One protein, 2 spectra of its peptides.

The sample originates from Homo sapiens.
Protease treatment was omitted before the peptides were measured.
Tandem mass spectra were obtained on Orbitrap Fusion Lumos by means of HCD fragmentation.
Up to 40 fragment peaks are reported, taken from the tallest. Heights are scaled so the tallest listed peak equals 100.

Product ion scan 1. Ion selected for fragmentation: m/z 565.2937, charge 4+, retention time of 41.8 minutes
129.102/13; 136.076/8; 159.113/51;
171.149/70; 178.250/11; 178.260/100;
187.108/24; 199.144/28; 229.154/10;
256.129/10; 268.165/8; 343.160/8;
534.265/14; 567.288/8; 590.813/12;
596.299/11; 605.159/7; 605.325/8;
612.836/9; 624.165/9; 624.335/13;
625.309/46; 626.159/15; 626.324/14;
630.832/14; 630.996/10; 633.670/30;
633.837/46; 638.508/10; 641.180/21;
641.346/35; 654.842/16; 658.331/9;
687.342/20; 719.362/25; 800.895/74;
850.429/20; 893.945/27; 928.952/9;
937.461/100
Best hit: VVSVSSVYEQHESTPLRGRQ - 0.99
Annotated peaks:
y16++ 937.461
y13++ 800.895
a2+ 171.149
int(VS-CO) 159.113
y16+++ 625.309
b2+ 199.144
y15++ 893.945
y12++ 719.362
int(VS) 187.108
y14++ 850.429
y18+++ 687.342
y11++ 654.842
y13+++ 534.265
y10++ 590.813
y15+++ 596.299
y17+++ 658.331
y16-NH3++ 928.952
b3-H2O+ 268.165
imm Y 136.076
y14+++ 567.288

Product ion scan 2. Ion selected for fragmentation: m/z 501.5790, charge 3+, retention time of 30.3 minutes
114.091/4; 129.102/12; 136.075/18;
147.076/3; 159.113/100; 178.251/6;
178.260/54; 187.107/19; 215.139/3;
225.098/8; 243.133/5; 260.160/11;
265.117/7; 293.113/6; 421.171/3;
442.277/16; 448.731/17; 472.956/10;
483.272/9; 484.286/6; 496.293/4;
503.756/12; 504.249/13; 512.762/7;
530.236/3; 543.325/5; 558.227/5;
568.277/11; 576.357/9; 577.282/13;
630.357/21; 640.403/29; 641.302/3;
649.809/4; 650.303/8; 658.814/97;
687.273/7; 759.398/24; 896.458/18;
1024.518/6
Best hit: SVYEQHESTPLRG - 0.99
Annotated peaks:
a2+ 159.113
y11++ 658.814
y7+ 759.398
y6+ 630.357
b2+ 187.107
imm Y 136.075
y8+ 896.458
y8++ 448.731
y4+ 442.277
y9-NH3++ 504.249
y10++ 577.282
y9-H2O++ 503.756
y10-H2O++ 568.277
y11-NH3++ 650.303
y9++ 512.762
int(YE-CO) 265.117
int(YE) 293.113
y9+ 1024.518
y5+ 543.325
int(YEQH) 558.227
y11-H2O++ 649.809
int(YEQ) 421.171

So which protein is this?
Fibronectin (FN1, P02751).